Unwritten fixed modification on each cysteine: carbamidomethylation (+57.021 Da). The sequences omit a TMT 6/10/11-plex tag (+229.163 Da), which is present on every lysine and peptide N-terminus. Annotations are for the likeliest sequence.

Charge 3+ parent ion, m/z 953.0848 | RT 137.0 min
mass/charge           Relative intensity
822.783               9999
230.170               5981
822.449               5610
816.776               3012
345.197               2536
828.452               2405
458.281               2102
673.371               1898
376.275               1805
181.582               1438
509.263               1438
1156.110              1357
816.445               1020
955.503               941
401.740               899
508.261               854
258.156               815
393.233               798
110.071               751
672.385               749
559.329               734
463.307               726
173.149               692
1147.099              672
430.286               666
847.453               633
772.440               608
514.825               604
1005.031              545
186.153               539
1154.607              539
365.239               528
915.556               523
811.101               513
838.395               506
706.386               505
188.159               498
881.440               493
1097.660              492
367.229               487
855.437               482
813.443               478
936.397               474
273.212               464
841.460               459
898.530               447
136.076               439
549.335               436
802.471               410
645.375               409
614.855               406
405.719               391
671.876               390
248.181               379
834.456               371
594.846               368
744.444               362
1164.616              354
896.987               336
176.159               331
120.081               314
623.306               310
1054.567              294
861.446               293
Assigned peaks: {"230.170": "tag ion", "345.197": "b1", "367.229": "y4^2", "376.275": "y1", "401.740": "y5-98^2", "430.286": "a2", "458.281": "b2", "463.307": "y2", "514.825": "y7-98^2", "559.329": "b3", "645.375": "a4", "673.371": "b4", "744.444": "a5", "772.440": "b5", "802.471": "y5-98", "841.460": "b6-98", "915.556": "y6-98", "955.503": "b7-98", "1054.567": "b8-98"}
Candidate: DITNVS(ph)NVS(ph)NMS(ph)ILS(ph)NRSK 95%
PTMs: phosphorylation on S6, phosphorylation on S9, phosphorylation on S12 and phosphorylation on S15
Precursor mass error: -0.4 ppm
Bonds covered: 8 of 18
From protein: Uncharacterized protein (PF3D7_1227600, Q8I5E2)
Location: 657-675
Measured neutral mass: 2856.233 Da
Order taken from the database: S6-S15, N16-R17

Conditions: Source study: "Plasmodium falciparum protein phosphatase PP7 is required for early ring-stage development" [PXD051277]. Sample source (organism): Plasmodium falciparum 3D7. Sample details: strain: 3D7 DiCre PP7-HA:loxP; material: schizonts (saponin-lysed parasite pellet); medium: RPMI 1640 with Albumax II in human erythrocytes; extract: SMOAC phosphopeptide enrichment, basic reversed-phase fractionation; tmt channels: vehicle (DMSO) vs rapamycin-induced PP7 disruption, 5 each; fraction: fraction 4. Proteolysis: trypsin. Mass spectrometer: Orbitrap Eclipse. Fragmentation method: HCD.